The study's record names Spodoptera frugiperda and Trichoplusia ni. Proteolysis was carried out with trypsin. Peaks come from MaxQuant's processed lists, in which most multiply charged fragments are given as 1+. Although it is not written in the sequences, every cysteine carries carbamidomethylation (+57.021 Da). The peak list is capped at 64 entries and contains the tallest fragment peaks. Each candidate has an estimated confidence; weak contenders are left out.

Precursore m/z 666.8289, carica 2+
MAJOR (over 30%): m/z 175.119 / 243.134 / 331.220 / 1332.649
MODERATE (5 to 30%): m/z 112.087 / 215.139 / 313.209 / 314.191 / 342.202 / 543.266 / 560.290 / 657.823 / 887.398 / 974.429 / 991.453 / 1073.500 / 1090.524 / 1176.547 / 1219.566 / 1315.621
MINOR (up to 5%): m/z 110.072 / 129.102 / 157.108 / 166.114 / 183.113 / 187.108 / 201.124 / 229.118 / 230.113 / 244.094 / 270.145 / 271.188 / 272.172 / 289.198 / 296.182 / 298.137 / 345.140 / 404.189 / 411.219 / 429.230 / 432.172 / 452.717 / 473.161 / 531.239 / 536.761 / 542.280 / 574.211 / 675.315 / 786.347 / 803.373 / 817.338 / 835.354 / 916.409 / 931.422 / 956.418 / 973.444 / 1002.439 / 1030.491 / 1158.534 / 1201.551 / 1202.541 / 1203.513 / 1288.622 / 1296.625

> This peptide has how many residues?
It contains 11 residues.

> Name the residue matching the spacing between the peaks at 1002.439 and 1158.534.
Taking the difference yields 156.095, in agreement with arginine (R), residue mass 156.101.

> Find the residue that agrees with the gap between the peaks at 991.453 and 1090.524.
A residue mass of 99.068, that of valine (V), matches the observed gap of 99.071.

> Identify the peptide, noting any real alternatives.
IEVSTQDNDRR [99%]

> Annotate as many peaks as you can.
[(112.087, "R-NH3 immonium"), (157.108, "y1-H2O"), (175.119, "y1"), (187.108, "internal VS"), (201.124, "internal EV-CO"), (215.139, "a2"), (229.118, "internal EV"), (230.113, "internal TQ"), (243.134, "b2"), (244.094, "internal QD"), (313.209, "y2-H2O"), (314.191, "y2-NH3"), (331.220, "y2"), (342.202, "b3"), (345.140, "internal TQD"), (411.219, "b4-H2O"), (429.230, "b4"), (432.172, "internal STQD"), (452.717, "y7^2"), (473.161, "internal QDND"), (536.761, "y9-H2O^2"), (542.280, "y4-H2O"), (543.266, "y4-NH3"), (560.290, "y4"), (657.823, "precursor-H2O^2"), (675.315, "y5"), (786.347, "y6-NH3"), (803.373, "y6"), (973.444, "y8-H2O"), (974.429, "y8-NH3"), (991.453, "y8"), (1002.439, "b9"), (1073.500, "y9-NH3"), (1090.524, "y9"), (1158.534, "b10"), (1201.551, "y10-H2O"), (1202.541, "y10-NH3"), (1219.566, "y10"), (1332.649, "precursor")]

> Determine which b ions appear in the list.
b2, b3, b4, b9 and b10.

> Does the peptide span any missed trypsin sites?
Missed cleavages: 1; C-terminal to R10.